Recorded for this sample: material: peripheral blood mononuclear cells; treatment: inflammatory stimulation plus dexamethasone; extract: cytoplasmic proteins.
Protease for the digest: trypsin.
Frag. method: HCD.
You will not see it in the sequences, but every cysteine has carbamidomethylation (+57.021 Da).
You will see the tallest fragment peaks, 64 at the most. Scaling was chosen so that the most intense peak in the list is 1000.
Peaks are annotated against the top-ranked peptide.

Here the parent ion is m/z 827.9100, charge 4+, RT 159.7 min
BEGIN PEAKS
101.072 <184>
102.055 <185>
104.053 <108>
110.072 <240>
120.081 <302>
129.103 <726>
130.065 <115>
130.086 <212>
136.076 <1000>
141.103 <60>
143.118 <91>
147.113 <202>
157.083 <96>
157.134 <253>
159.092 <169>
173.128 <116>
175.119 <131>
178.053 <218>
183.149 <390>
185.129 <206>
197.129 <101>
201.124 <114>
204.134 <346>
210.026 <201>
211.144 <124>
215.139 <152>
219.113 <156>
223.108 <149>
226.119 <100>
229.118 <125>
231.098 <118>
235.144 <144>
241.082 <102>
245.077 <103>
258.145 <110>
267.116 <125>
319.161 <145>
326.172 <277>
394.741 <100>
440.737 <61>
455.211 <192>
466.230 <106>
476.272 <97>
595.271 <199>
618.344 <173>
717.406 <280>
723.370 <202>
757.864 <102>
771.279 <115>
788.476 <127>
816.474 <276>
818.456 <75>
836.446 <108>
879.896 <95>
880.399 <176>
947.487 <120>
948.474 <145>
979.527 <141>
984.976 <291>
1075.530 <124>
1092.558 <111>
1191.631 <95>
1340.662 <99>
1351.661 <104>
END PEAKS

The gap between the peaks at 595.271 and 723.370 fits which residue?
The residue matching the gap of 128.099 is lysine (K), residue mass 128.095.

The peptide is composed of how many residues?
A total of 27 residues.

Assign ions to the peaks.
147.11 -> y1+ +K, 204.13 -> y2+ +G, 319.16 -> y3+ +D, 466.23 -> y4+ +F, 595.27 -> y5+ +E, 723.37 -> y6+ +K, 836.45 -> y7+ +L, 1092.56 -> y9+ +QQ, 1191.63 -> y10+ +V, 1351.66 -> y11+ +C, 757.86 -> y12++ +Y, 879.90 -> y14++ +DE, 984.98 -> y16++ +PI, 618.34 -> b5+, 717.41 -> b6+ +V, 816.47 -> b7+ +V, 979.53 -> b8+ +Y, 1340.66 -> b11+ +MTE, 948.47 -> b23+++, 129.10 -> y1-H2O+, 130.09 -> y1-NH3+, 818.46 -> y7-H2O+, 947.49 -> y8-NH3+, 1075.53 -> y9-NH3+, 788.48 -> a7+, 183.15 -> PI-CO internal, 201.12 -> EV-CO internal, 211.14 -> PI internal, 229.12 -> EV internal, 231.10 -> TE internal, 245.08 -> DE internal, 258.15 -> KE internal, 326.17 -> PID internal, 455.21 -> EPID internal, 101.07 -> imm. Q, 102.06 -> imm. E, 104.05 -> imm. M, 120.08 -> imm. F, 136.08 -> imm. Y, 880.40 -> y14++ isotope

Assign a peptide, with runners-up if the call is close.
{"KRGFEVVYMTEPIDEYCVQQLKEFDGK": 0.90}

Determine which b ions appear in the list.
b5, b6, b7, b8, b11 and b23.

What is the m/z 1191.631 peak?
At m/z 1191.631: y10+, corresponding to the last 10 residues (VQQLKEFDGK), charge 1+.